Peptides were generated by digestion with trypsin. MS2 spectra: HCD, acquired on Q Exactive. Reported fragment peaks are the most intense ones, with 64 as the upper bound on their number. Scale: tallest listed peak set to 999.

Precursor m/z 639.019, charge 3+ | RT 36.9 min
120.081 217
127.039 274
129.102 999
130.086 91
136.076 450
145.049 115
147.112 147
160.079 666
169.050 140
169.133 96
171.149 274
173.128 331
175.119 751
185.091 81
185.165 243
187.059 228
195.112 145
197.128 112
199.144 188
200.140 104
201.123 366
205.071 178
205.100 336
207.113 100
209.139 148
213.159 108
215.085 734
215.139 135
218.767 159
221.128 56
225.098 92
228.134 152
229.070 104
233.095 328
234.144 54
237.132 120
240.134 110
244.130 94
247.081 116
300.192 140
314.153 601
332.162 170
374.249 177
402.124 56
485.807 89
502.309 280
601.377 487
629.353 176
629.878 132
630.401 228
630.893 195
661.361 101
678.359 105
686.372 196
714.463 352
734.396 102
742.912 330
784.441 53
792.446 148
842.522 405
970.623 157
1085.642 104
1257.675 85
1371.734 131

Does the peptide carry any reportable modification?
Nope.

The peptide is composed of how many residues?
17 residues.

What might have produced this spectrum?
MTVVLNGDDKQIVQAKR
How sure: very strong

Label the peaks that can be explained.
171.149: internal VV-CO, 173.128: internal TV-CO, 175.119: y1, 185.165: internal VL-CO, 199.144: internal VV, 200.140: internal AK, 201.123: internal TV, 205.100: a2, 213.159: internal VL, 215.085: b2-H2O, 228.134: internal LN, 233.095: b2, 244.130: internal DK, 300.192: internal TVV, 314.153: b3-H2O, 332.162: b3, 374.249: y3, 402.124: internal NGDD, 485.807: y8^2, 502.309: y4, 601.377: y5, 629.353: y11^2, 686.372: y12^2, 714.463: y6, 734.396: y13-NH3^2, 742.912: y13^2, 792.446: y14^2, 842.522: y7, 970.623: y8, 1085.642: y9, 1371.734: y12